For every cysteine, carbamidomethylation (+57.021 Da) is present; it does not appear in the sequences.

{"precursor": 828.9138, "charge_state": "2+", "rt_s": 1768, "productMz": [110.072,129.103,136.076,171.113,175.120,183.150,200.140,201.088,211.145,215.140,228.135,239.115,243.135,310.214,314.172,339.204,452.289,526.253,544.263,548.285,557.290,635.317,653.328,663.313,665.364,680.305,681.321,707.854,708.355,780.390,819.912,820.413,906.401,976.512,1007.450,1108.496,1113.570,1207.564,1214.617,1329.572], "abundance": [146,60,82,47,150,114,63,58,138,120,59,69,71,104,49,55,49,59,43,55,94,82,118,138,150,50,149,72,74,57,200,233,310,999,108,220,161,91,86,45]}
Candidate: ELAETHPVDVYVER
Confidence in the match: 0.99
Molecular formula: C73H113N19O25
What each peak is: 110.072 (H immonium) | 136.076 (Y immonium) | 175.120 (y1) | 201.088 (internal AE) | 215.140 (a2) | 239.115 (internal TH) | 243.135 (b2) | 314.172 (b3) | 526.253 (b5-H2O) | 544.263 (b5) | 548.285 (y4-H2O) | 557.290 (y9^2) | 653.328 (a6) | 663.313 (b6-H2O) | 665.364 (y5) | 681.321 (b6) | 707.854 (y12^2) | 708.355 (y12^2 isotope) | 780.390 (y6) | 819.912 (p-H2O^2) | 820.413 (p-H2O^2 isotope) | 976.512 (y8) | 1113.570 (y9) | 1214.617 (y10)

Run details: Sample conditions: organism: mouse cecal microbiota; treatment: 100% U-13C glucose labelling; medium: deoxygenated M9 medium with 0.3 g/L sodium thioglycolate; setting: anaerobic incubation. Protease used: trypsin. Precursors were fragmented using HCD; instrument: Orbitrap Fusion Lumos.